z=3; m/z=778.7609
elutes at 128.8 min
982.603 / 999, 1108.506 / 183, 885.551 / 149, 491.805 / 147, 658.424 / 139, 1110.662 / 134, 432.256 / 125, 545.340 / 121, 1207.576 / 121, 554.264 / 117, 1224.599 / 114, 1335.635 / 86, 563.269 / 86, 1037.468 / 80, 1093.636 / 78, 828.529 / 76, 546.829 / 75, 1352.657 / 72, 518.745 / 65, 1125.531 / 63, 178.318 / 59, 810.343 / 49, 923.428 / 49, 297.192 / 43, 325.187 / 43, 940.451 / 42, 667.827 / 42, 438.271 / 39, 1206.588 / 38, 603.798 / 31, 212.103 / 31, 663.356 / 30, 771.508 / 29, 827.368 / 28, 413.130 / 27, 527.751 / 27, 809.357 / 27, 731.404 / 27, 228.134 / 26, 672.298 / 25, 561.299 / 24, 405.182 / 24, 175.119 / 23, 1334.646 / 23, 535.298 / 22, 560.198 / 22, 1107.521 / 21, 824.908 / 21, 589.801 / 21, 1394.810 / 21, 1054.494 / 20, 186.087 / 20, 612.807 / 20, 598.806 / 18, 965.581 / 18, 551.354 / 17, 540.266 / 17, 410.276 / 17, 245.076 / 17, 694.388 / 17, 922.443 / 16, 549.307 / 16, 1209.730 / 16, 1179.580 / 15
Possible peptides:
#1 QGDEFIHINAVQPGGLLIGVTR 99%
Molecular formula: C104H168N30O31 | Monoisotopic mass: 2333.2492 Da | Intensity explained: 92% | Backbone bonds with an ion: 14 of 21
Fragment assignments:
982.603 / 999 y10, 1108.506 / 183 b10-NH3, 885.551 / 149 y9, 491.805 / 147 y10++, 658.424 / 139 y6, 1110.662 / 134 y11, 432.256 / 125 y4, 545.340 / 121 y5, 1207.576 / 121 b11-NH3, 554.264 / 117 b10-H2O++, 1224.599 / 114 b11, 1335.635 / 86 b12-NH3, 563.269 / 86 b10++, 1037.468 / 80 b9-NH3, 1093.636 / 78 y11-NH3, 828.529 / 76 y8, 546.829 / 75 y11-H2O++, 1352.657 / 72 b12, 518.745 / 65 b9-H2O++, 1125.531 / 63 b10, 178.318 / 59 n/a, 810.343 / 49 b7-NH3, 923.428 / 49 b8-NH3, 297.192 / 43 n/a, 325.187 / 43 internal VQP, 940.451 / 42 b8, 667.827 / 42 b12-H2O++, 438.271 / 39 internal PGGLL, 1206.588 / 38 b11-H2O, 603.798 / 31 b11-H2O++, 212.103 / 31 internal PGG, 663.356 / 30 n/a, 771.508 / 29 y7, 827.368 / 28 b7, 413.130 / 27 b4-NH3, 527.751 / 27 b9++, 809.357 / 27 b7-H2O, 731.404 / 27 n/a, 228.134 / 26 internal IN, 672.298 / 25 b6-H2O, 561.299 / 24 n/a, 405.182 / 24 b7-H2O++, 175.119 / 23 y1, 1334.646 / 23 b12-H2O, 535.298 / 22 n/a, 560.198 / 22 b5-NH3, 1107.521 / 21 b10-H2O, 824.908 / 21 n/a, 589.801 / 21 n/a, 1394.810 / 21 y14, 1054.494 / 20 b9, 186.087 / 20 b2, 612.807 / 20 b11++, 598.806 / 18 n/a, 965.581 / 18 y10-NH3, 551.354 / 17 internal PGGLLI, 540.266 / 17 n/a, 410.276 / 17 n/a, 245.076 / 17 internal DE, 694.388 / 17 n/a, 922.443 / 16 b8-H2O, 549.307 / 16 n/a, 1209.730 / 16 y12, 1179.580 / 15 n/a

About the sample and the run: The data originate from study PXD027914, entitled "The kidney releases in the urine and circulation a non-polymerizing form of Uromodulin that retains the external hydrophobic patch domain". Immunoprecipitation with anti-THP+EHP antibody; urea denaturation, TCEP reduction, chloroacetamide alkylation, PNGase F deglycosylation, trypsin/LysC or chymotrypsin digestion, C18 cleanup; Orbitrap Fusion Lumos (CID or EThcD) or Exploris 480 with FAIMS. Recorded for this sample: organism: Homo sapiens; method: Orbitrap Fusion Lumos, trypsin digest, EThcD. The proteins were cleaved with trypsin. Note that fragmentation was by HCD.